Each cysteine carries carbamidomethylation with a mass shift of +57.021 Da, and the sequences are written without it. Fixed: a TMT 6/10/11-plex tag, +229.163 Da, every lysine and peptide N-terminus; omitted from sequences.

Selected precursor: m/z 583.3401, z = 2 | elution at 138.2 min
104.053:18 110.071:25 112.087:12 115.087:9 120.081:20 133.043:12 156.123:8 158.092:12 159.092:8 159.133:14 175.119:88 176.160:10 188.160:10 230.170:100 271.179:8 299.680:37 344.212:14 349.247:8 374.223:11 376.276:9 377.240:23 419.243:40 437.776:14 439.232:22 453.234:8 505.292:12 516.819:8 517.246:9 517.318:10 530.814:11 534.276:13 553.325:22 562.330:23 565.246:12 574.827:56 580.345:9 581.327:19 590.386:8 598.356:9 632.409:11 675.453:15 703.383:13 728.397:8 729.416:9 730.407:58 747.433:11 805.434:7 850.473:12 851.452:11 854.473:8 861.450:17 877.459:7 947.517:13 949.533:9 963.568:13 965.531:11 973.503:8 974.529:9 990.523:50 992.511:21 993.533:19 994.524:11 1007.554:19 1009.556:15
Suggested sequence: FVRDMIR (80%)
Ion assignments:
104.053 18 imm. M
110.071 25 unassigned
112.087 12 imm. R-NH3
115.087 9 unassigned
120.081 20 imm. F
133.043 12 unassigned
156.123 8 unassigned
158.092 12 y1-NH3
159.092 8 unassigned
159.133 14 unassigned
175.119 88 y1
176.160 10 unassigned
188.160 10 unassigned
230.170 100 tag ion
271.179 8 y2-NH3
299.680 37 unassigned
344.212 14 unassigned
349.247 8 a1
374.223 11 b4(2+)
376.276 9 unassigned
377.240 23 b1
419.243 40 y3
437.776 14 unassigned
439.232 22 unassigned
453.234 8 unassigned
505.292 12 unassigned
516.819 8 unassigned
517.246 9 y4-NH3
517.318 10 unassigned
530.814 11 unassigned
534.276 13 y4
553.325 22 unassigned
562.330 23 unassigned
565.246 12 unassigned
574.827 56 parent-NH3(2+)
580.345 9 unassigned
581.327 19 unassigned
590.386 8 unassigned
598.356 9 unassigned
632.409 11 b3
675.453 15 unassigned
703.383 13 unassigned
728.397 8 unassigned
729.416 9 b4-H2O
730.407 58 b4-NH3
747.433 11 b4
805.434 7 unassigned
850.473 12 unassigned
851.452 11 unassigned
854.473 8 unassigned
861.450 17 b5-NH3
877.459 7 unassigned
947.517 13 unassigned
949.533 9 unassigned
963.568 13 unassigned
965.531 11 unassigned
973.503 8 unassigned
974.529 9 b6-NH3
990.523 50 unassigned
992.511 21 unassigned
993.533 19 unassigned
994.524 11 unassigned
1007.554 19 unassigned
1009.556 15 unassigned

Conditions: The sample comes from Mus musculus. Conditions of this sample: strain: C3H/10T1/2; material: cell lysate; extract: 4xS1m aptamer RNA pulldown, RNase A eluate. The protease used was trypsin. Fragment spectra were generated by HCD and measured on LTQ Orbitrap Elite.